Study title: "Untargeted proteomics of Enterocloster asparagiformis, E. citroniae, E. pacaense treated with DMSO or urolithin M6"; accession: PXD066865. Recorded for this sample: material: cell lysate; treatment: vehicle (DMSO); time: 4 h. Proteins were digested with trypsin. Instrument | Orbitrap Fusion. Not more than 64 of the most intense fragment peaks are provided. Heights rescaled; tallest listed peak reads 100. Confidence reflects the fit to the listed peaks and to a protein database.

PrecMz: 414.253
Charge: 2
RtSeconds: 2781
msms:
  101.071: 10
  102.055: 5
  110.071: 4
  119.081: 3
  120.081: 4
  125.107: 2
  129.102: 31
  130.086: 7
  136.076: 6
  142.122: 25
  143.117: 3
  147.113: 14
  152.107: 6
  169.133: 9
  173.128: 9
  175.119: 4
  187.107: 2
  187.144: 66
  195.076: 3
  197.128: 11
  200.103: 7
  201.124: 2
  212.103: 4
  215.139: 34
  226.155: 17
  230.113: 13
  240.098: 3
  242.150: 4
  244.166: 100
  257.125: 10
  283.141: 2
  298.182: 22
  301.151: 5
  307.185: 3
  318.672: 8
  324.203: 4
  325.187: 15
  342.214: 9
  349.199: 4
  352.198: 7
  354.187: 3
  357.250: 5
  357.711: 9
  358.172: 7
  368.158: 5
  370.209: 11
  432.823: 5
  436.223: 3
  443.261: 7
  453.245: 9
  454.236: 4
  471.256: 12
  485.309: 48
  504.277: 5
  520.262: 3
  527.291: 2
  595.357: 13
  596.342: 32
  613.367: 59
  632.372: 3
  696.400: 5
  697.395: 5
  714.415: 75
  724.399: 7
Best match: LTQAGLPK
Chance of being right: 70%
Also possible: ITQAGLPK (prob. 30%)
These differ only by I and L, which have the same mass.
Ion assignments, assuming the first:
147.113	y1
244.166	y2
357.250	y3
485.309	y5
613.367	y6
307.185	y6^2+
714.415	y7
357.711	y7^2+
215.139	b2
471.256	b5
129.102	y1-H2O
130.086	y1-NH3
226.155	y2-H2O
596.342	y6-NH3
696.400	y7-H2O
697.395	y7-NH3
349.199	y7-NH3^2+
197.128	b2-H2O
325.187	b3-H2O
453.245	b5-H2O
187.144	a2
443.261	a5
200.103	internal QA
212.103	internal TQ-H2O
230.113	internal TQ
242.150	internal AGL
257.125	internal QAG
283.141	internal TQA-H2O
301.151	internal TQA
358.172	internal TQAG
370.209	internal QAGL
101.071	Imm-Q